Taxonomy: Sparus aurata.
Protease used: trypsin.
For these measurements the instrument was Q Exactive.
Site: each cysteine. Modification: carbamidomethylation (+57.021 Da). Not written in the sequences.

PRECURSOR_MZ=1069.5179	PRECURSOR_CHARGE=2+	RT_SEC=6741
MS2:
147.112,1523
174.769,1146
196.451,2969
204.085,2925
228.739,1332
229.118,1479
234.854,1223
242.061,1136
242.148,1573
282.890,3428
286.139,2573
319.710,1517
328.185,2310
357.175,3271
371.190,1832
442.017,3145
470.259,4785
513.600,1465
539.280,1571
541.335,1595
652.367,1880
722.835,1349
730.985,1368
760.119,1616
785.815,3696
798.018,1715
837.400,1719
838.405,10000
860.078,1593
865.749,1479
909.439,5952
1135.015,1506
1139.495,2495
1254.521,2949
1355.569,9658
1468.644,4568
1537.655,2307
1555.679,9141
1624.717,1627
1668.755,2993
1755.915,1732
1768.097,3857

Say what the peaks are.
y8 = 838.405; y9 +A = 909.439; y11 +DD = 1139.495; y12 +D = 1254.521; y13 +T = 1355.569; y14 +L = 1468.644; y15 +S = 1555.679; y16 +L = 1668.755; b2 +ID = 229.118; b3 +V = 328.185; b5 +AA = 470.259; y15-H2O = 1537.655; b7-H2O = 652.367; VAA internal = 242.148; DVA internal = 286.139; DVAA internal = 357.175

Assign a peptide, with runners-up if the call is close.
* IDVAALSLTDDDAPGSSATYR [99%]

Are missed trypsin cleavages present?
No missed cleavages.

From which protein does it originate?
Methyltransferase 2A, methylcytidine (METTL2B, A0A671WG08), residues 147 to 167.

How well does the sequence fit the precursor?
From the calculated m/z, 1069.5160, an error of +1.7 ppm follows.

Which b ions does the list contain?
b2, b3 and b5.